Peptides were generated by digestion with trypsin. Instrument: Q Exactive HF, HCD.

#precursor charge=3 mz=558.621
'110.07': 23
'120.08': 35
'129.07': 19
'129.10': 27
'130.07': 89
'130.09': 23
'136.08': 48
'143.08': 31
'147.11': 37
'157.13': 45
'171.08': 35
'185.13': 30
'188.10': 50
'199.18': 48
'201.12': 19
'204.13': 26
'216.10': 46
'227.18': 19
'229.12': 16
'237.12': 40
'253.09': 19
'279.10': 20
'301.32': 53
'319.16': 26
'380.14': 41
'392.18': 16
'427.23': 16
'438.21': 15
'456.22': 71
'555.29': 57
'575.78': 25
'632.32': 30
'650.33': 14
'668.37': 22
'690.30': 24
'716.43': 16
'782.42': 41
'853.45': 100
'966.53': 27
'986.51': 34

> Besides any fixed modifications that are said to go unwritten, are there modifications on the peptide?
The answer is no.

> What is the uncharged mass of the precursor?
The value is 1672.841 Da, the product of (m/z − 1.00728) and 3.

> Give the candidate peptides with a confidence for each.
NTTYDLIANIVHDGK, probability 99%

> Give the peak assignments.
110.07 (imm(H)) | 129.10 (y1-H2O) | 130.09 (y1-NH3) | 136.08 (imm(Y)) | 147.11 (y1) | 157.13 (int(IA-CO)) | 185.13 (int(IA)) | 188.10 (a2) | 199.18 (int(LI-CO)) | 201.12 (int(DL-CO)) | 204.13 (y2) | 216.10 (b2) | 227.18 (int(LI)) | 229.12 (int(DL)) | 253.09 (int(HD)) | 279.10 (int(YD)) | 319.16 (y3) | 380.14 (int(TYD)) | 392.18 (int(YDL)) | 427.23 (y8²⁺) | 438.21 (y4-H2O) | 456.22 (y4) | 555.29 (y5) | 668.37 (y6) | 690.30 (b6-H2O) | 782.42 (y7) | 853.45 (y8) | 966.53 (y9)

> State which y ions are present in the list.
y1, y2, y3, y4, y5, y6, y7, y8 and y9.